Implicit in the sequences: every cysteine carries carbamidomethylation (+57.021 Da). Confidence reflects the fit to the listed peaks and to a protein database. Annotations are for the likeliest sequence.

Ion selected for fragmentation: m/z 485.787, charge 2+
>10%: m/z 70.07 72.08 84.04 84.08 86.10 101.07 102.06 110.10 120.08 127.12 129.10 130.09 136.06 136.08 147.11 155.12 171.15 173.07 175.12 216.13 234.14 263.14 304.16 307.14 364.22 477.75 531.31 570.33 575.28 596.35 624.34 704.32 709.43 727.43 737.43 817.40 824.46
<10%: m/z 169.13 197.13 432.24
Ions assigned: 70.07 -> imm(P), 72.08 -> imm(V), 84.08 -> imm(K-NH3), 86.10 -> imm(L/I), 129.10 -> y1-H2O, 130.09 -> y1-NH3, 147.11 -> y1, 169.13 -> int PV-CO, 197.13 -> int PV, 216.13 -> y2-H2O, 234.14 -> y2, 263.14 -> b5++, 304.16 -> b6-NH3++, 596.35 -> a6, 624.34 -> b6, 709.43 -> a7, 737.43 -> b7, 824.46 -> b8
What it could be: {"RPSSPVISK": "95%"}
Modified residues: none
Theoretical neutral mass: 969.5607 Da
Backbone bonds with an ion: 4 of 8
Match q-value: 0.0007
Order not shown by the fragments: R1-P5

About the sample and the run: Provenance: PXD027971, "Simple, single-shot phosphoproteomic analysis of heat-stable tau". Organisms in this study: Macaca mulatta and Rattus norvegicus. Sample details: material: dorsolateral prefrontal cortex; time: 28.6 years of age; age group: aged; extract: heat-stable fraction, total lysate (unenriched). enzyme=trypsin. Recorded on Q Exactive.